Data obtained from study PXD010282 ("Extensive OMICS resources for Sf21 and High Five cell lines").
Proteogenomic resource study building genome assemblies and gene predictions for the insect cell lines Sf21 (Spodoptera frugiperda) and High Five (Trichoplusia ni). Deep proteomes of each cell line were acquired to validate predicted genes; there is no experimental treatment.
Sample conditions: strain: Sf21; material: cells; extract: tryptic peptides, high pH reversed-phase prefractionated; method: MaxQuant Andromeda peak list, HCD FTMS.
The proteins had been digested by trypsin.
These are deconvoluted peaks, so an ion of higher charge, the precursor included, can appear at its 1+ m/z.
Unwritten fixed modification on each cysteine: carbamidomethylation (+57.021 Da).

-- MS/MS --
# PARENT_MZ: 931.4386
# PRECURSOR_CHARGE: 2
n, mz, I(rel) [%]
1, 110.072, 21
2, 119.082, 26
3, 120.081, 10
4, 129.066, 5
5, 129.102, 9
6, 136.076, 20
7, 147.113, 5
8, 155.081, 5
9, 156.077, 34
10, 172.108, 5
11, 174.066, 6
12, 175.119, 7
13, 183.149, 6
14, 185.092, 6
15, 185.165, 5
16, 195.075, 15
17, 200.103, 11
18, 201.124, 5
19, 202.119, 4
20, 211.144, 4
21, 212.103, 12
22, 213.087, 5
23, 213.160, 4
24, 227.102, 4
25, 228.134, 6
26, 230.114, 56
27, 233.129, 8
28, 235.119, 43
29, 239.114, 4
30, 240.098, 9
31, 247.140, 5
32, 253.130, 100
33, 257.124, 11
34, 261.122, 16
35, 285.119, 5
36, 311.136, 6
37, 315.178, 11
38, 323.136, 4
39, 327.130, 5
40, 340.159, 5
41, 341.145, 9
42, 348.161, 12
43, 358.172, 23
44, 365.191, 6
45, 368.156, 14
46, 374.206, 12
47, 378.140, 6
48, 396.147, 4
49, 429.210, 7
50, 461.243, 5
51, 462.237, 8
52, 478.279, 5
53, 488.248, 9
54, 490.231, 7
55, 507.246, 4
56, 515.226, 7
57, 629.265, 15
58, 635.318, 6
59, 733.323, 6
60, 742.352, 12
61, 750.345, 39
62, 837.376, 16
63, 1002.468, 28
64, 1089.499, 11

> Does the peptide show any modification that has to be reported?
No, nothing to report.

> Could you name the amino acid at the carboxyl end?
Residue: histidine (H).

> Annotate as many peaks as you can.
y1: 156.077
y2: 253.130
y3: 368.156
y4: 515.226
y5: 629.265
y6: 742.352
y8: 1002.468
y9: 1089.499
b2: 230.114
b3: 358.172
b4: 429.210
y2-H2O: 235.119
b2-H2O: 212.103
b2-NH3: 213.087
b3-H2O: 340.159
b3-NH3: 341.145
a2: 202.119
int. AG: 129.066
int. QA-CO: 172.108
int. SP: 185.092
int. QA: 200.103
int. SL: 201.124
int. LN: 228.134
int. PY-CO: 233.129
int. QQ: 257.124
int. PY: 261.122
int. PYL: 374.206
int. PYLN: 488.248
int. LNFD: 490.231
int. PYLNF: 635.318
int. PYLNFD: 750.345
immonium H: 110.072
immonium F: 120.081
immonium Y: 136.076

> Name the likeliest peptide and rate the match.
TQQAGSSLSPYLNFDPH
Match probability: 99%